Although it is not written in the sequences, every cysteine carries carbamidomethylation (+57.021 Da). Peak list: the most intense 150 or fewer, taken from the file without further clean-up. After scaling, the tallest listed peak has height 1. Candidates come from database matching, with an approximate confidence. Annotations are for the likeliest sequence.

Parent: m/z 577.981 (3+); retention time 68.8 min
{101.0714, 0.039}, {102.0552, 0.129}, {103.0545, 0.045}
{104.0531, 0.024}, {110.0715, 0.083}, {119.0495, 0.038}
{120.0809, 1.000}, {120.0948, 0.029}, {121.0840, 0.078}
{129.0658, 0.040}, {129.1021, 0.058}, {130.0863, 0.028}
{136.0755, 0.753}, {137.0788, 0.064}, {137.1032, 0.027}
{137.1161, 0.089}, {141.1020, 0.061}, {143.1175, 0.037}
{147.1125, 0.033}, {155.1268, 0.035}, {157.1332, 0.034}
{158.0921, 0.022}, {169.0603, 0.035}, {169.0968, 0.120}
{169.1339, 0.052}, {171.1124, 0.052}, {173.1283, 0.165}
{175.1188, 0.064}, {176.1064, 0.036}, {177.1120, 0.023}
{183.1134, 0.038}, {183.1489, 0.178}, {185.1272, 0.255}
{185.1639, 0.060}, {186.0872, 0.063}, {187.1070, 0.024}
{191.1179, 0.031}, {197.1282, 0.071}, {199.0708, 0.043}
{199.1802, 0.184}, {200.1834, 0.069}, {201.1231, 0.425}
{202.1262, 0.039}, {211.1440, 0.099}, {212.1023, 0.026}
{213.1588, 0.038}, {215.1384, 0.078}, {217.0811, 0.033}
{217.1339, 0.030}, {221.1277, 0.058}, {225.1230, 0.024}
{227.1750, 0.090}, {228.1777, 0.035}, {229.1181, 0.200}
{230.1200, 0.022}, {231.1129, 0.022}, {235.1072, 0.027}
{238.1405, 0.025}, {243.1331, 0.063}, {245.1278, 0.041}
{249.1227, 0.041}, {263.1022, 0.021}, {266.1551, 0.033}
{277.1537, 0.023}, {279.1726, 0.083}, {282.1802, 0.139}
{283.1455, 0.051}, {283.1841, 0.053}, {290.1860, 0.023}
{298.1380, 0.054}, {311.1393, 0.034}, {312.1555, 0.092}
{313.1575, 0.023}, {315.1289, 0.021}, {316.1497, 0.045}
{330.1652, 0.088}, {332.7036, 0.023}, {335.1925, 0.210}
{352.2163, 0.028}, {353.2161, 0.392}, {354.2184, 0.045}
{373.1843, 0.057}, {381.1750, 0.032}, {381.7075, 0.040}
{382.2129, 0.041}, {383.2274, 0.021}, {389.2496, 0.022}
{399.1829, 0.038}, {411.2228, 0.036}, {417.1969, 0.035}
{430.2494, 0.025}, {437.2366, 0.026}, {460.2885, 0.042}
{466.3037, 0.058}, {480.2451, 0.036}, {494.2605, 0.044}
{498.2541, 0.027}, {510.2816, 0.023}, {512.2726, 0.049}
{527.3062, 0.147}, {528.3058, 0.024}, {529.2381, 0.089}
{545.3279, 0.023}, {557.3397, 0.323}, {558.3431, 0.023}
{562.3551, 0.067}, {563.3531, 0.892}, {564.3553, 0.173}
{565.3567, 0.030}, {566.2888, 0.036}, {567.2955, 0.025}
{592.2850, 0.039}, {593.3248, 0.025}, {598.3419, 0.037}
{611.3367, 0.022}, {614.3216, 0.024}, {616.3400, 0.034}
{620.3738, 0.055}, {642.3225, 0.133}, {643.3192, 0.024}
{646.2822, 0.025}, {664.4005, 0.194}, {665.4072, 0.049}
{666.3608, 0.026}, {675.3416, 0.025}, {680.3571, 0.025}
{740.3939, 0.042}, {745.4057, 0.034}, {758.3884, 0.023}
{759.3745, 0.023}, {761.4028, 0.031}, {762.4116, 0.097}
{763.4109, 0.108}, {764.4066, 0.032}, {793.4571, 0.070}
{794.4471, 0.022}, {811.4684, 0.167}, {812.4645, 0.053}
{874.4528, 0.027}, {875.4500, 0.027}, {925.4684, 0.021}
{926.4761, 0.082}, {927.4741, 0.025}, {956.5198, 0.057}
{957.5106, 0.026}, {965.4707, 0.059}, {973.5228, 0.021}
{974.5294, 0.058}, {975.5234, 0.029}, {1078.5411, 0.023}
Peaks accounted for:
| m/z | ion |
|---|---|
| 185.1272 | y1+ +R[Label:13C(6)15N(4)] |
| 353.2161 | y3+ +PA |
| 177.1120 | y3++ |
| 466.3037 | y4+ +I |
| 563.3531 | y5+ +P |
| 282.1802 | y5++ |
| 664.4005 | y6+ +T |
| 332.7036 | y6++ |
| 811.4684 | y7+ +F |
| 974.5294 | y8+ +Y |
| 229.1181 | b2+ +VE |
| 316.1497 | b3+ +S |
| 758.3884 | b7+ |
| 793.4571 | y7-H2O+ |
| 794.4471 | y7-NH3+ |
| 956.5198 | y8-H2O+ |
| 957.5106 | y8-NH3+ |
| 298.1380 | b3-H2O+ |
| 411.2228 | b4-H2O+ |
| 201.1231 | a2+ |
| 141.1020 | internal PA-CO |
| 169.0968 | internal PA |
| 183.1489 | internal PI-CO |
| 199.0708 | internal ES-H2O |
| 211.1440 | internal PI |
| 215.1384 | internal LE-CO |
| 217.0811 | internal ES |
| 221.1277 | internal FT-CO |
| 225.1230 | internal LE-H2O |
| 231.1129 | internal FT-H2O |
| 243.1331 | internal LE |
| 249.1227 | internal FT |
| 277.1537 | internal LY |
| 283.1455 | internal YF-CO |
| 311.1393 | internal YF |
| 312.1555 | internal ESL-H2O |
| 330.1652 | internal ESL |
| 417.1969 | internal SLES |
| 102.0552 | Imm-E |
| 120.0809 | Imm-F |
| 136.0755 | Imm-Y |
| 121.0840 | Imm-F isotope |
| 137.0788 | Imm-Y isotope |
| 202.1262 | a2+ isotope |
| 230.1200 | b2+ isotope |
| 313.1575 | internal ESL-H2O isotope |
| 354.2184 | y3+ isotope |
| 564.3553 | y5+ isotope |
| 565.3567 | y5+ 2nd isotope |
| 665.4072 | y6+ isotope |
| 812.4645 | y7+ isotope |
Top hit: VESLESLYFTPIPAR[Label:13C(6)15N(4)]
Reliability: very likely, 90%
Calculated monoisotopic mass: 1730.9119 Da | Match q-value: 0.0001 | Protein match: Nuclear mitotic apparatus protein 1 (NUMA1, Q14980) | Neutral mass: 1730.921 Da | Order taken from the database: V1-E2, L4-L7, P13-A14

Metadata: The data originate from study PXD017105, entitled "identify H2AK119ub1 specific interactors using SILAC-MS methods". Species sampled: Homo sapiens. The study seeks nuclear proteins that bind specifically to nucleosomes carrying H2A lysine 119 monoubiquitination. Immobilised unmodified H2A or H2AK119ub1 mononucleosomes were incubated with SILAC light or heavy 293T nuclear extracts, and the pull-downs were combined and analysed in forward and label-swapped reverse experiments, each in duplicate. Conditions of this sample: strain: HEK293T; material: nuclear extract pull-down; extract: mononucleosome pull-down, in-gel digest; bait: H2AK119ub1 mononucleosome and unmodified H2A mononucleosome mixed. Protease for the digest: trypsin. Fragmentation by HCD; spectra measured on Q Exactive.